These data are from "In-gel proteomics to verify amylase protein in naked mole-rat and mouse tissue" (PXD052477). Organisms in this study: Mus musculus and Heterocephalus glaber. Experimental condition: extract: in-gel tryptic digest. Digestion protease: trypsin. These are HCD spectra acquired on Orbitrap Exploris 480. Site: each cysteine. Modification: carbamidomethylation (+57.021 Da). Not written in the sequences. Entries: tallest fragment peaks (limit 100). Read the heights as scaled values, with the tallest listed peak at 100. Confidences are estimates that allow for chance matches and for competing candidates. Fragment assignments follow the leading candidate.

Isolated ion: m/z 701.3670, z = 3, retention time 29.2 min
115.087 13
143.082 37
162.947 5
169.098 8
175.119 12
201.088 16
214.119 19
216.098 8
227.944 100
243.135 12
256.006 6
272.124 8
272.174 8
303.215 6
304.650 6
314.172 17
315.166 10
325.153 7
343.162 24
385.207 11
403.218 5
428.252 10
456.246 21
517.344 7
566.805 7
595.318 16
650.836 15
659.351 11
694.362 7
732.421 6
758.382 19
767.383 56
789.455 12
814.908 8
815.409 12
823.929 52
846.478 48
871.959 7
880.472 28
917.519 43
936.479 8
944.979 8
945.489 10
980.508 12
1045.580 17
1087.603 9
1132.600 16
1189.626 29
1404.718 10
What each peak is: y1+ +R 175.119 | y2+ +K 303.215 | y4+ +TL 517.344 | y7+ +GSQ 789.455 | y8+ +G 846.478 | y9+ +A 917.519 | y10+ +Q 1045.580 | y11+ +S 1132.600 | y11++ 566.805 | y12+ +G 1189.626 | y12++ 595.318 | y13++ +Q 659.351 | y14+ +S 1404.718 | y15++ +Q(deam) 767.383 | y16++ +L 823.929 | y17++ +L 880.472 | y18++ +E 944.979 | y19++ +A 980.508 | b2+ +AA 143.082 | b3+ +A 214.119 | b4+ +E 343.162 | b5+ +L 456.246 | y13-NH3++ 650.836 | y15-H2O++ 758.382 | y16-H2O++ 814.908 | y16-NH3++ 815.409 | y17-NH3++ 871.959 | y18-NH3++ 936.479 | b4-H2O+ 325.153 | a2+ 115.087 | a4+ 315.166 | a5+ 428.252 | internal AE 201.088 | internal SQ 216.098 | internal EL 243.135 | internal AAE 272.124 | internal AEL 314.172 | internal AAEL 385.207
Peptide: AAAELLQ(deam)SQGSQAGGSQTLKR
Estimated confidence: strong, 95%
Mods: deamidation on Q7
Theoretical neutral mass: 2101.0764 Da
Precursor mass error: +1.3 ppm
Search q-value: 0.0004
Species: Mus musculus
Stretches of unproven order: G15-Q17, T18-L19